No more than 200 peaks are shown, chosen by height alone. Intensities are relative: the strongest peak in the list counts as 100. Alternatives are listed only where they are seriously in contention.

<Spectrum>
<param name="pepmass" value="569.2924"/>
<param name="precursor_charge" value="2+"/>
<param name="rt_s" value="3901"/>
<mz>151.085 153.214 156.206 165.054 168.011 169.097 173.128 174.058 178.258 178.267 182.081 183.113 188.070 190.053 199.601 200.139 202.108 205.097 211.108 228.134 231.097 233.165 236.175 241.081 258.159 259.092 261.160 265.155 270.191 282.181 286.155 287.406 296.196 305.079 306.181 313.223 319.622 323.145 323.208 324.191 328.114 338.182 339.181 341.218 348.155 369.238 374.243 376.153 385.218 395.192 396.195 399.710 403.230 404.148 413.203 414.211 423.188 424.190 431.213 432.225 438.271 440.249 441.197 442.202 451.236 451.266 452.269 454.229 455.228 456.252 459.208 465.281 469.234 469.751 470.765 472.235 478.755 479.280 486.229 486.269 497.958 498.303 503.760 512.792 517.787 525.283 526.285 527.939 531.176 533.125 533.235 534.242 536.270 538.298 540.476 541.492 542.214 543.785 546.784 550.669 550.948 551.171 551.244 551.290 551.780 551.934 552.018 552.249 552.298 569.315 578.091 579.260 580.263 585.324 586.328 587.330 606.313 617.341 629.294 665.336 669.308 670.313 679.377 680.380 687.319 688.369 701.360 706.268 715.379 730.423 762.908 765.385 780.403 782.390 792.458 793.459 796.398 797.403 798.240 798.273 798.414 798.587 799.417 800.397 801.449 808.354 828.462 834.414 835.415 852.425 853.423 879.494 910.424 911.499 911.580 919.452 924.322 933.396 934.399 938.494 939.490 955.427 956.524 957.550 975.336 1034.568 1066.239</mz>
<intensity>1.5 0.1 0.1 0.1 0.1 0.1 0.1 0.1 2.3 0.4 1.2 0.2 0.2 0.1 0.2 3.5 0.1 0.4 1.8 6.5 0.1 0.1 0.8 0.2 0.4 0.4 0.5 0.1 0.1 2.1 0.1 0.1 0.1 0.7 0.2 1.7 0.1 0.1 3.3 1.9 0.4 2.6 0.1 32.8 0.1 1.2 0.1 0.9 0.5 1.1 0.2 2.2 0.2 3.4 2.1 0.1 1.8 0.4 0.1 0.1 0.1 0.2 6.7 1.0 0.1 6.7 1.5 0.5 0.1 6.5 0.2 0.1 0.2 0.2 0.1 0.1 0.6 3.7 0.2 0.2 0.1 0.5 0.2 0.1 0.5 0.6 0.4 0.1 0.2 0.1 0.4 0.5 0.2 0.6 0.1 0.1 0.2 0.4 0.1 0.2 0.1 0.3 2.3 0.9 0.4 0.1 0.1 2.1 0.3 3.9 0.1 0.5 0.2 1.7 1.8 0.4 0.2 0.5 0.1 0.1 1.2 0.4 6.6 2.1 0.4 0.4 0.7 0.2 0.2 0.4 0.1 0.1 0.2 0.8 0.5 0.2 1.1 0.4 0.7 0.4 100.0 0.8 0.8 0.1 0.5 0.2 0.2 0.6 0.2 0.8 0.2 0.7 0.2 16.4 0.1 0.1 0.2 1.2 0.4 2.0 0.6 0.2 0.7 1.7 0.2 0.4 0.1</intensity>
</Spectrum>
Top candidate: EESILDLRY 90%
Mods: none | Elemental formula: C50H80N12O18 | Monoisotopic mass: 1136.5714 Da | Matched intensity: 13% | Backbone bonds with an ion: 6 of 8 | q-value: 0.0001 | Taxon: Homo sapiens | Measured neutral mass: 1136.570 Da | Order taken from the database: L5-D6
Peaks accounted for:
y_1 182.081
a_2 231.097
b_2-H2O 241.081
b_2 259.092
b_3-H2O 328.114
y_2 338.182
a_4 431.213
y_7(2+) 440.249
b_4-H2O 441.197
b_4-H2O M+1 442.202
y_3 451.266
y_3 M+1 452.269
b_4 459.208
b_8-H2O(2+) 469.751
b_8(2+) 478.755
b_6-H2O 669.308
b_6-H2O M+1 670.313
y_5 679.377
y_5 M+1 680.380
b_6 687.319
b_7-H2O 782.390
y_6 792.458
y_6 M+1 793.459
b_7 800.397
y_7 879.494
b_8-H2O 938.494
b_8-H2O M+1 939.490
Probable second peptide in the scan: NLLPYSLRY, 2+, precursor 569.82. Ions: b_2 228.134, b_3 341.218, b_4 438.271, y_4 538.298, b_6 688.369, y_5 701.360, y_6 798.414, b_7 801.449, y_7 911.499, b_8 957.550

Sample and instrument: organism=Homo sapiens. Conditions of this sample: material: brain tumor tissue; clinical group: medulloblastoma; extract: HLA class I immunoprecipitation (W6/32). The analysis was done without digesting the sample with a protease. How were the spectra acquired? On Orbitrap Fusion Lumos, using CID.